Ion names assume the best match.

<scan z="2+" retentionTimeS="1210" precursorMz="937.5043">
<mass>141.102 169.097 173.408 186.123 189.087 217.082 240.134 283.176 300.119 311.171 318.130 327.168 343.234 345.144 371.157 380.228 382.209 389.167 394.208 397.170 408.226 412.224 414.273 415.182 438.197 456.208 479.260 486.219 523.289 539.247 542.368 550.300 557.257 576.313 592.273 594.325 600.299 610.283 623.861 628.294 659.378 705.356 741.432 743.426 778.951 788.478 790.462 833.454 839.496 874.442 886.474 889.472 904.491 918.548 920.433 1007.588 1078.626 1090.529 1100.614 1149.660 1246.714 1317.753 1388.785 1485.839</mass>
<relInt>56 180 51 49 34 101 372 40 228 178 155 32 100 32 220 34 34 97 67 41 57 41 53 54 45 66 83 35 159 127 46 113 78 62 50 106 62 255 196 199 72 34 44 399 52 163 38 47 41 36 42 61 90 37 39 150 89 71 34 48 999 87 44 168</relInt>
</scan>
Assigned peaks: 343.234 (y3); 414.273 (y4); 542.368 (y5); 839.496 (y8); 1007.588 (y10); 1078.626 (y11); 1149.660 (y12); 1246.714 (y13); 623.861 (y13^2); 1317.753 (y14); 659.378 (y14^2); 1388.785 (y15); 1485.839 (y16); 743.426 (y16^2); 778.951 (y17^2); 217.082 (b2); 318.130 (b3); 389.167 (b4); 486.219 (b5); 557.257 (b6); 628.294 (b7); 918.548 (y9-H2O); 300.119 (b3-H2O); 371.157 (b4-H2O); 539.247 (b6-H2O); 610.283 (b7-H2O); 189.087 (a2); 600.299 (a7); 141.102 (AP-CO internal); 169.097 (AP internal); 240.134 (APA internal); 311.171 (APAA internal); 408.226 (PAAPA internal); 479.260 (PAAPAA internal); 523.289 (PPAEK internal); 594.325 (PPAEKA internal)
Peptide candidates:
* SETAPAAPAAAPPAEKAPVK (prob. 99%)
Calculated monoisotopic mass: 1872.9945 Da; Share of listed intensity explained: 78%; Bonds covered: 13 of 19; Protein's organism: Homo sapiens; Observed mass: 1872.994 Da; Order not fixed by the main ion series: S1-E2, A11-P12, P13-E15, P18-K20

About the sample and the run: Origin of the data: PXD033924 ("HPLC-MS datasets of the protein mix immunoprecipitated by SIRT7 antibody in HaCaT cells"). Source species: Homo sapiens. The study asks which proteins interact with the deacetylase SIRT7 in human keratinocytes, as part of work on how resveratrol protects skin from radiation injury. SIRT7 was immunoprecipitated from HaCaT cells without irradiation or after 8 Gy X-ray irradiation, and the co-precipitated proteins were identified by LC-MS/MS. SIRT7 (or control IgG) co-immunoprecipitation with crosslinked protein A/G magnetic beads; SDS-PAGE, Coomassie staining, in-gel trypsin digestion, ZipTip C18 cleanup; Orbitrap Fusion LC-MS/MS, Proteome Discoverer search. Recorded for this sample: strain: HaCaT; material: keratinocyte cell lysate; medium: DMEM with 10% fetal bovine serum. Proteins were proteolysed with trypsin. Instrument: Orbitrap Fusion (fragmentation by HCD).